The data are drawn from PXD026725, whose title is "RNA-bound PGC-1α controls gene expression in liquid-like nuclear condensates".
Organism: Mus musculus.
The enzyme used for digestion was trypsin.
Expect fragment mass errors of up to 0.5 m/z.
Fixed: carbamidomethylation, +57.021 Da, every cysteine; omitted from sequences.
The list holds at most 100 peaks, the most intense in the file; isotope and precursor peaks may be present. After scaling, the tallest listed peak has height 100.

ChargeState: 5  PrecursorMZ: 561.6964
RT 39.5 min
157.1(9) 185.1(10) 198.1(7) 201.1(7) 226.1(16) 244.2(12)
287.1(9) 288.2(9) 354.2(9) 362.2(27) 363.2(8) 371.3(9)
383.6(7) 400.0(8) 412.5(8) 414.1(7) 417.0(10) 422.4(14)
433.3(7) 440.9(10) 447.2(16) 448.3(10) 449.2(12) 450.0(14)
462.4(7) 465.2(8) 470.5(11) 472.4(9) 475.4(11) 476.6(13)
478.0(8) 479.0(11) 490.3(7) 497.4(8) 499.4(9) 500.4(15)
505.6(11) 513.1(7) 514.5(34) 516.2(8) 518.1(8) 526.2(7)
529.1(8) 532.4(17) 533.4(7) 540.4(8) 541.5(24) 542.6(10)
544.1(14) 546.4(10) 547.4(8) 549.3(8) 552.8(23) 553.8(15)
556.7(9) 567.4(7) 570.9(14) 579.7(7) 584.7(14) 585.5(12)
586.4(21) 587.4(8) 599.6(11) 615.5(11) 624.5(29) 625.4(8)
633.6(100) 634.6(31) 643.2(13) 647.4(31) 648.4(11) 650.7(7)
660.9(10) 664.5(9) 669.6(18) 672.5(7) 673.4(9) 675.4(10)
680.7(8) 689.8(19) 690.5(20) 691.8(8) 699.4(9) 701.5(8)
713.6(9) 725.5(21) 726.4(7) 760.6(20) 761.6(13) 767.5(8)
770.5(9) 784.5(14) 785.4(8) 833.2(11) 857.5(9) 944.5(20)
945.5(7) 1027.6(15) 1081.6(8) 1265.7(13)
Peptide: DKPKLSASEALGSAALPSHSSAISQHSK - 0.99
PTMs: none
Formula: C119H198N36O42
Calculated monoisotopic mass: 2803.4464 Da
Protein match: Alpha-ketoglutarate dehydrogenase component 4 (Kgd4, Q9CQX8)
Position in protein: 29-56
Residues whose order the peaks leave open: D1-K2, P3-E9, S13-A14, A15-L16, P17-S18, H26-K28
Ion assignments: 633.6 [y12^2]; 541.5 [y10^2]; 725.5 [y14^2]; 586.4 [y5]; 944.5 [y9]; 669.6 [b6 or b14-H2O^2]; 1027.6 [b10]; 570.9 [b11^2]; 1265.7 [y12]; 244.2 [b2]; 599.6 [b12^2]; 479.0 [b9^2]; 833.2 [y17^2]; 499.4 [y4]; 371.3 [y3]; 354.2 [y3-NH3]; 770.5 [y7]; 699.4 [y6]; 857.5 [y8]; 1081.6 [y10]; 587.4 [y5 isotope]; 945.5 [y9 isotope]